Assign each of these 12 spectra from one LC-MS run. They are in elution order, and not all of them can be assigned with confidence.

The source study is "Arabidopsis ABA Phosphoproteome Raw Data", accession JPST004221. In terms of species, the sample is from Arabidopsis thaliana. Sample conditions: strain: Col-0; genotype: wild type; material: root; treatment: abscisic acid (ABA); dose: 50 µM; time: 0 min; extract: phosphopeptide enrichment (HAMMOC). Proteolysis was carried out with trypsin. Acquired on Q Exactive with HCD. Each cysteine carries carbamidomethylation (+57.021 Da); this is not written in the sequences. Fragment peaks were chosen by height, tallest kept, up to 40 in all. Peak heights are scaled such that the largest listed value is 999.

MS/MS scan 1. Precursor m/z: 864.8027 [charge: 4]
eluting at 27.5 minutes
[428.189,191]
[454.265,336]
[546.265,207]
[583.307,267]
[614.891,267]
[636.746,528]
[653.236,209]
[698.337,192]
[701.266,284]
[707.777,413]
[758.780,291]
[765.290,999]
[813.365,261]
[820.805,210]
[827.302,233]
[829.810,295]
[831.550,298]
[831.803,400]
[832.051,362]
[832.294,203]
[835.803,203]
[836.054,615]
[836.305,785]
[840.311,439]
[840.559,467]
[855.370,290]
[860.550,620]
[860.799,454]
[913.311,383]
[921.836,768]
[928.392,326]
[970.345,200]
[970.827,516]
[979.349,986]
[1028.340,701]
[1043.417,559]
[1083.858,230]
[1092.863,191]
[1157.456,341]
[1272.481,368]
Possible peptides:
- KPEVEDDDDNDEDDS[Phospho]EDDDEAEGHDGEAGGR, fairly confident
Peak labels:
mz,ion
546.265,y(6)
855.370,y(9)
428.189,y(9)^2
707.777,y(14)^2
765.290,y(15)^2
829.810,y(16)^2
913.311,y(17)^2
970.827,y(18)^2
1028.340,y(19)^2
1092.863,y(20)^2
454.265,b(4)
583.307,b(5)
698.337,b(6)
813.365,b(7)
928.392,b(8)
1043.417,b(9)
1157.456,b(10)
1272.481,b(11)
636.746,b(11)^2
701.266,b(12)^2
758.780,b(13)^2
820.805,y(16)-18^2
921.836,y(18)-98^2
979.349,y(19)-98^2
1083.858,y(20)-18^2
840.311,p-98^4
860.550,p-17^4
840.559,p-98^4 iso1
860.799,p-17^4 iso1

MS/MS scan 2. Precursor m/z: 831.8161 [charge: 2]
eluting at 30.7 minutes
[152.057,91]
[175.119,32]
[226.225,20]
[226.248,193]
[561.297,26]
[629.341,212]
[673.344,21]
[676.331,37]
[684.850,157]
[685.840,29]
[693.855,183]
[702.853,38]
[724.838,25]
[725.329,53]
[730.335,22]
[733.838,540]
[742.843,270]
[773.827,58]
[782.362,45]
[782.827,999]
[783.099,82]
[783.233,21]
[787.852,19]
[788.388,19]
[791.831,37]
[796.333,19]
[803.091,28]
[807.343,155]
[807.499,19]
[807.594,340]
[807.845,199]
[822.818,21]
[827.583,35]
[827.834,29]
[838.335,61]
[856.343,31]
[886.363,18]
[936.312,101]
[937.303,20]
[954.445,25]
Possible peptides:
- GRS[Phospho]YS[Phospho]RS[Phospho]PPPYR, doubtful
- GRS[Phospho]Y[Phospho]SRS[Phospho]PPPYR, doubtful
- GRSY[Phospho]S[Phospho]RS[Phospho]PPPYR, doubtful
These differ only in where the modification sits.
Peak labels (first sequence):
mz,ion
175.119,y(1)
629.341,y(5)
796.333,y(6)
936.312,b(7)-98
782.827,p-98^2
822.818,p-18^2

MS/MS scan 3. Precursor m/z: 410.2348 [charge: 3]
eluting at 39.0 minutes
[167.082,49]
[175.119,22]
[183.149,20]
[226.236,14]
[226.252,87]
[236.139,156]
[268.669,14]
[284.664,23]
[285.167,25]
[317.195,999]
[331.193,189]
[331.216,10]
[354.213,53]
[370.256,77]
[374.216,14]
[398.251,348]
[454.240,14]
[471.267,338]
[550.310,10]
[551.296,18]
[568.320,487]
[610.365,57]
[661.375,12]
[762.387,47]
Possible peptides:
- RAGLPS[Dehydrated]PPPAQR, fairly confident
Peak labels:
mz,ion
175.119,y(1)
374.216,y(3)
471.267,y(4)
236.139,y(4)^2
568.320,y(5)
284.664,y(5)^2
285.167,b(3)
398.251,b(4)
661.375,b(7)
331.193,b(7)^2
454.240,y(4)-17
551.296,y(5)-17
370.256,a(4)
167.082,internal-PS[Dehydrated]

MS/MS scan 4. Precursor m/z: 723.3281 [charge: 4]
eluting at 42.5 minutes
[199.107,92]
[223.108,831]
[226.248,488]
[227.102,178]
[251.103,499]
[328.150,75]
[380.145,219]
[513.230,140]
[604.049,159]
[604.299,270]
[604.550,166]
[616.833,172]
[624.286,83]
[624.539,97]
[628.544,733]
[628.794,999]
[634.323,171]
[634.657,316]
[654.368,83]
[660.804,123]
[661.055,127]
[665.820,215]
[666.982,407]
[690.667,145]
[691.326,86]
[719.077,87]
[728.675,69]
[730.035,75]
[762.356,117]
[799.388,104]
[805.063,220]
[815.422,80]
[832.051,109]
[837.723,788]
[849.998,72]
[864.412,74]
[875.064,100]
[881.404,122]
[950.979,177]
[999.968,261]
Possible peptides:
- SYEPETNAPSSPYHPAGNRT[Phospho]PERPR, fairly confident
Peak labels:
mz,ion
654.368,y(5)
665.820,y(11)^2
864.412,y(14)^2
999.968,y(17)^2
666.982,y(17)^3
690.667,y(18)^3
728.675,y(19)^3
762.356,y(20)^3
837.723,y(22)^3
628.544,y(22)^4
660.804,y(23)^4
251.103,b(2)
380.145,b(3)
616.833,y(11)-98^2
815.422,y(14)-98^2
950.979,y(17)-98^2
223.108,a(2)
719.077,p-17^4
199.107,internal-EP-28
227.102,internal-EP
328.150,internal-PET
513.230,internal-PETNA
628.794,y(22)^4 iso1
661.055,y(23)^4 iso1

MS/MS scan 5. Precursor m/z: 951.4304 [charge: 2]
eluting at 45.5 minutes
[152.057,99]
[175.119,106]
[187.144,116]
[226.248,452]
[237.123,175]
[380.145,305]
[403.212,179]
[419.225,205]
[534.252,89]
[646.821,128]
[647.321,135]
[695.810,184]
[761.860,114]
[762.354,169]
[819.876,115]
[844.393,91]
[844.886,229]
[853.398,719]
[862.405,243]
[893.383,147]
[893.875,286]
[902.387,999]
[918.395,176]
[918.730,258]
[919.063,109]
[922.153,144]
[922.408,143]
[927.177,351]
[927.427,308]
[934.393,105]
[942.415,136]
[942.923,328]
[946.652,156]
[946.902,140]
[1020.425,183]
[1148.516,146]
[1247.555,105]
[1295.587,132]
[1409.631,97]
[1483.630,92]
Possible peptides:
- TYDLNFKEENNN[Deamidated]GSQK, fairly confident
Peak labels:
mz,ion
419.225,y(4)
534.252,y(5)
1020.425,y(9)
1148.516,y(10)
1295.587,y(11)
1409.631,y(12)
761.860,y(13)^2
380.145,b(3)
1483.630,b(12)
237.123,a(2)
942.415,p-18^2
942.923,p-17^2

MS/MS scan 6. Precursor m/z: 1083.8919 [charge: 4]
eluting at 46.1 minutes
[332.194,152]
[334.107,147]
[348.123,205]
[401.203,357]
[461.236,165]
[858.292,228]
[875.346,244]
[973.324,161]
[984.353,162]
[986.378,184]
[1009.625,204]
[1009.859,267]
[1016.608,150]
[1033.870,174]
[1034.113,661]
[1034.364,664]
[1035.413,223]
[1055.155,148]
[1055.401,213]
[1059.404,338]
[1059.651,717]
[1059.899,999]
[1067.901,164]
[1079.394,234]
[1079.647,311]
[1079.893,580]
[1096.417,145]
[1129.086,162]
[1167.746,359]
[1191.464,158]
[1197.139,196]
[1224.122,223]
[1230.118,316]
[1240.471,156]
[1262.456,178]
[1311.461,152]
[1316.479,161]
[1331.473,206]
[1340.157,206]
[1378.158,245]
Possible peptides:
- SIAEM[Oxidation]GEVDEDS[Phospho]ES[Phospho]SAKEEEKTEEADTEQDS[Phospho]DDENAK, doubtful
- SIAEM[Oxidation]GEVDEDS[Phospho]ESS[Phospho]AKEEEKTEEADTEQDS[Phospho]DDENAK, doubtful
- SIAEM[Oxidation]GEVDEDSES[Phospho]S[Phospho]AKEEEKTEEADTEQDS[Phospho]DDENAK, doubtful
- S[Phospho]IAEM[Oxidation]GEVDEDS[Phospho]ESSAKEEEKTEEADTEQDS[Phospho]DDENAK, doubtful
These differ only in where the modification sits.
Peak labels (first sequence):
mz,ion
332.194,y(3)
461.236,y(4)
858.292,y(7)
973.324,y(8)
1331.473,y(11)
1262.456,y(32)^3
1311.461,y(33)^3
1378.158,y(35)^3
1033.870,y(35)^4
401.203,b(4)
875.346,y(8)-98
1059.404,p-98^4
1067.901,p-64^4
1079.394,p-18^4
1079.647,p-17^4
334.107,internal-EM[Oxidation]G
348.123,internal-AEM[Oxidation]
1034.113,y(35)^4 iso1
1034.364,y(35)^4 iso2
1059.651,p-98^4 iso1
1059.899,p-98^4 iso2
1079.893,p-17^4 iso1

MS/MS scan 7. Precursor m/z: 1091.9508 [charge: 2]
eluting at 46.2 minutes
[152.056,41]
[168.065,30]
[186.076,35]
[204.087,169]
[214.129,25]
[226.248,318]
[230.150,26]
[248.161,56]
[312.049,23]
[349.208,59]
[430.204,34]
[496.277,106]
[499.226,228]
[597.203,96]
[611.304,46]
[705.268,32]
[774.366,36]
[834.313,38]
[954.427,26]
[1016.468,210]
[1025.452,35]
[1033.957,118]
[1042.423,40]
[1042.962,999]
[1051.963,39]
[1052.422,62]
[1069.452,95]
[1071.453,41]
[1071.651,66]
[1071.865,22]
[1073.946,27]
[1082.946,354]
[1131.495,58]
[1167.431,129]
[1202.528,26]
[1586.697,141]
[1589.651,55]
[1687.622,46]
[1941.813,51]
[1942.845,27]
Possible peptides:
- RGSES[Phospho]PGTEAN[Deamidated]GNAYDFTTK, fairly confident
Peak labels:
mz,ion
248.161,y(2)
349.208,y(3)
496.277,y(4)
611.304,y(5)
774.366,y(6)
1016.468,y(9)
1131.495,y(10)
1202.528,y(11)
1586.697,y(15)
214.129,b(2)
430.204,b(4)
597.203,b(5)
1167.431,b(11)
705.268,b(14)^2
1687.622,b(16)
230.150,y(2)-18
499.226,b(5)-98
834.313,b(8)-18
954.427,b(10)-98
1069.452,b(11)-98
1589.651,b(16)-98
1042.962,p-98^2
1082.946,p-18^2

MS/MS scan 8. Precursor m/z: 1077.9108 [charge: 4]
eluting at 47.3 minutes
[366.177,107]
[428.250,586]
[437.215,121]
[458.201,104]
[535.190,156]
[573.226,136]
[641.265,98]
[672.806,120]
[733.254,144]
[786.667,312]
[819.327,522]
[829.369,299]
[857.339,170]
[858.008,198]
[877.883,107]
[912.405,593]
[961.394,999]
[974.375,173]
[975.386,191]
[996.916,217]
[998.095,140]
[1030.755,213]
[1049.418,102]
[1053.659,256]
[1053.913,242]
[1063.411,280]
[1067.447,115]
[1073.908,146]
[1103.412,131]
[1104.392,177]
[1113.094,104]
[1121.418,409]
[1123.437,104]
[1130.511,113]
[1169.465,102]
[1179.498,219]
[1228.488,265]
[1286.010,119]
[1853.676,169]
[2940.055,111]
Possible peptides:
- SQNQDSGQEM[Oxidation]PS[Phospho]PDAANPQS[Phospho]AAPS[Phospho]PTDGDREDQSEPPSK, leaning
Peak labels:
mz,ion
428.250,y(4)
672.806,y(12)^2
829.369,y(15)^2
961.394,y(17)^2
641.265,y(17)^3
996.916,y(18)^2
1228.488,y(22)^2
819.327,y(22)^3
857.339,y(23)^3
975.386,y(27)^3
1063.411,y(29)^3
458.201,b(4)
573.226,b(5)
974.375,b(9)
1121.418,b(10)
1853.676,b(17)
912.405,y(17)-98^2
1179.498,y(22)-98^2
1103.412,b(10)-18
1104.392,b(10)-17
535.190,internal-PQS[Phospho]AA

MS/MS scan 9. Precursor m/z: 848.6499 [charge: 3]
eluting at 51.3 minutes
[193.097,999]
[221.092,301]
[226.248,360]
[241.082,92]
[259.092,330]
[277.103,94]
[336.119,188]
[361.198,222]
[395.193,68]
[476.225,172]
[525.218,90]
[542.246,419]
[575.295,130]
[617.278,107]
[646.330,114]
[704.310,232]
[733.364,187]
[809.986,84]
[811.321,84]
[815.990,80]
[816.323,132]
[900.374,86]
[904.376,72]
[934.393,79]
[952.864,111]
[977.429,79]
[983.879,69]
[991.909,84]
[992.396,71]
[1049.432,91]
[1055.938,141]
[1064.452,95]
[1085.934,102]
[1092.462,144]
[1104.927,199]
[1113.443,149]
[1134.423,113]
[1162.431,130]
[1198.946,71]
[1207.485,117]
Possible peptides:
- GYDGADS[Phospho]PIRESS[Phospho]PSRS[Phospho]PPAEE, doubtful
- GYDGADS[Phospho]PIRESS[Phospho]PS[Phospho]RSPPAEE, doubtful
- GYDGADSPIRES[Phospho]S[Phospho]PSRS[Phospho]PPAEE, doubtful
- GYDGADS[Phospho]PIRES[Phospho]SPSRS[Phospho]PPAEE, doubtful
These differ only in where the modification sits.
Peak labels (first sequence):
mz,ion
277.103,y(2)
542.246,y(5)
1049.432,y(9)
525.218,y(9)^2
1162.431,y(20)^2
221.092,b(2)
336.119,b(3)
1134.423,b(20)^2
1198.946,b(21)^2
259.092,y(2)-18
476.225,y(9)-98^2
934.393,y(16)-98^2
1113.443,y(20)-98^2
952.864,b(17)-98^2
193.097,a(2)
815.990,p-98^3
395.193,internal-PPAE
816.323,p-98^3 iso1

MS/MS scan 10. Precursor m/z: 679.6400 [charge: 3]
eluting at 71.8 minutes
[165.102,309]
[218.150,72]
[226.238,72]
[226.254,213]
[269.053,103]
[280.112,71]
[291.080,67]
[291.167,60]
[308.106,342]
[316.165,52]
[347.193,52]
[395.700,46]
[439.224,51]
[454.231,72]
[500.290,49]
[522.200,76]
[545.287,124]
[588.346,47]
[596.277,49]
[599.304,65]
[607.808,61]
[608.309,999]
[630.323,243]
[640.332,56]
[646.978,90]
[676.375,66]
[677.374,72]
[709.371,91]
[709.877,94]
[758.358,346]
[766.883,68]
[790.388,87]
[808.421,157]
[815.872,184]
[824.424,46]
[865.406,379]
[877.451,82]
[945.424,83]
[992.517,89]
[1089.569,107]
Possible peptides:
- FCVDPVESKS[Phospho]PASVYSGK, confident
Peak labels:
mz,ion
291.167,y(3)
454.231,y(4)
640.332,y(6)
808.421,y(8)
758.358,y(14)^2
815.872,y(15)^2
865.406,y(16)^2
945.424,y(17)^2
308.106,b(2)
522.200,b(4)
439.224,y(9)-98^2
709.371,y(14)-98^2
766.883,y(15)-98^2
280.112,a(2)
646.978,p-98^3
709.877,y(14)-98^2 iso1

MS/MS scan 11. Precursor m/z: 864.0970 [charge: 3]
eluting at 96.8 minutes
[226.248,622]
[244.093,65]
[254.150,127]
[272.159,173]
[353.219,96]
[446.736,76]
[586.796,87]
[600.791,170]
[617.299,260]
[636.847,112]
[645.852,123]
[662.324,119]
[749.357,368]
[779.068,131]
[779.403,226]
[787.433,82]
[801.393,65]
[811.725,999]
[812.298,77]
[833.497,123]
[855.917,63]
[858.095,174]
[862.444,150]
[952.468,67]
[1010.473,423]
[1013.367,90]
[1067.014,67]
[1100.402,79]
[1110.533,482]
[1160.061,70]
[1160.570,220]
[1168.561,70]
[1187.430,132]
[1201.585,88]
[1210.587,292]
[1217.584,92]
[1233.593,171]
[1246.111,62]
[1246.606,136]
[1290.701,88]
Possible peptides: unidentified

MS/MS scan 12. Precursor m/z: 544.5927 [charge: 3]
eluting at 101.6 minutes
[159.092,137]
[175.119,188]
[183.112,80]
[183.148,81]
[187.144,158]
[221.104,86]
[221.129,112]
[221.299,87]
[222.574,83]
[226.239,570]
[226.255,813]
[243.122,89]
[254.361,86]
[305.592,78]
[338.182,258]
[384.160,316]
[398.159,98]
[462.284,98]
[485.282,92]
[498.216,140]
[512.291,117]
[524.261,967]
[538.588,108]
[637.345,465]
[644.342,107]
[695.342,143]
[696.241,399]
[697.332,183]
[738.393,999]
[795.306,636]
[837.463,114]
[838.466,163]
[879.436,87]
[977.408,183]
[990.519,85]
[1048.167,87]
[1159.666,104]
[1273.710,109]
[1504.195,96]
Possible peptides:
- TFT[Phospho]HEVVTLWYR, leaning
- T[Phospho]FTHEVVTLWYR, doubtful
- AY[Phospho]THEIVTLWYR, doubtful
Peak labels (first sequence):
mz,ion
175.119,y(1)
338.182,y(2)
524.261,y(3)
637.345,y(4)
738.393,y(5)
837.463,y(6)
696.241,b(5)
795.306,b(6)
398.159,b(6)^2
498.216,b(8)^2
697.332,b(6)-98
977.408,b(8)-18
221.129,a(2)
538.588,p-18^3
159.092,Imm-W